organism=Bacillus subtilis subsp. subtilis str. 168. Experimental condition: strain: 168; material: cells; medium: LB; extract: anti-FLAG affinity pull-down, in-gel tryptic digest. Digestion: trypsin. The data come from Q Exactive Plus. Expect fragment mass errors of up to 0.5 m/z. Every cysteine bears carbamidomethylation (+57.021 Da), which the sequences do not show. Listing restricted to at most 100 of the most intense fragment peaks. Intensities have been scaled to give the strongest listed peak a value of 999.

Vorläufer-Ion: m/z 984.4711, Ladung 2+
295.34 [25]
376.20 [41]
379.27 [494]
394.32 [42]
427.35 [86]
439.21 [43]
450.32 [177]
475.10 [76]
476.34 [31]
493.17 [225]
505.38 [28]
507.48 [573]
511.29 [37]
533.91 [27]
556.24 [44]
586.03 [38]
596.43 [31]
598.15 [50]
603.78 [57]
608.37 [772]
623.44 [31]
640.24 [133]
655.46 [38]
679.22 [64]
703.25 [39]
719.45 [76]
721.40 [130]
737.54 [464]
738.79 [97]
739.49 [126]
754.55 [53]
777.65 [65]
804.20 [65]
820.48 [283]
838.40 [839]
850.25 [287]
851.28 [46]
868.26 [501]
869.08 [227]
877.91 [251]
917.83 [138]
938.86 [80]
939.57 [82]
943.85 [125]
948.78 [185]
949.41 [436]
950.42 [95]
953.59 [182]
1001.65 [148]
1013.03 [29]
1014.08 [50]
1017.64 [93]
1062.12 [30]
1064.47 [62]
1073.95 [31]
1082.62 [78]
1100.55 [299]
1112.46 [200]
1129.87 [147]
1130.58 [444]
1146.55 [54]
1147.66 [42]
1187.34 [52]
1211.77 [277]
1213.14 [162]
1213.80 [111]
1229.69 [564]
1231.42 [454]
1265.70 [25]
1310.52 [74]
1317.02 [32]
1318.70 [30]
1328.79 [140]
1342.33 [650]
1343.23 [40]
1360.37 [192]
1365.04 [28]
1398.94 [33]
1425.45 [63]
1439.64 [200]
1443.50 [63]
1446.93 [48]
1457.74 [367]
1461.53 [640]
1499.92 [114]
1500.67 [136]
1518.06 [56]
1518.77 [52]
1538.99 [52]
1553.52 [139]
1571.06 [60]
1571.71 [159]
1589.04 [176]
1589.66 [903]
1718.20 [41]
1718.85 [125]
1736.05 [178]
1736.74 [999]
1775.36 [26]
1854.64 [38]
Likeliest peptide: [Acetyl]-GNPTVEVEVYTETGAFGR 90%
Precursor error: +0.2 ppm
Intensity explained: 71%
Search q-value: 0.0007
From protein: Enolase (eno, P37869)
Protein's organism: Bacillus subtilis
Observed mass: 1966.928 Da
Annotation: y3 379.27 | y4 450.32 | y5 507.48 | y6 608.37 | y7 737.54 | y8 838.40 | y9 1001.65 | y10 1100.55 | y11 1229.69 | y12 1328.79 | y13 1457.74 | y16++ 877.91 | b5 511.29 | b6 640.24 | b7 739.49 | b8 868.26 | b10 1130.58 | b11 1231.42 | b13 1461.53 | b14 1518.77 | b15 1589.66 | b16 1736.74 | y7-H2O 719.45 | y10-H2O 1082.62 | y12-H2O 1310.52 | y13-H2O 1439.64 | b4-H2O 394.32 | b5-H2O 493.17 | b6-NH3 623.44 | b7-H2O 721.40 | b8-H2O 850.25 | b9-H2O 949.41 | b10-H2O 1112.46 | b14-H2O 1500.67 | b15-H2O 1571.71 | b16-H2O 1718.85 | a9 939.57 | y8-H2O or y15-H2O++ 820.48 | b8 iso1 869.08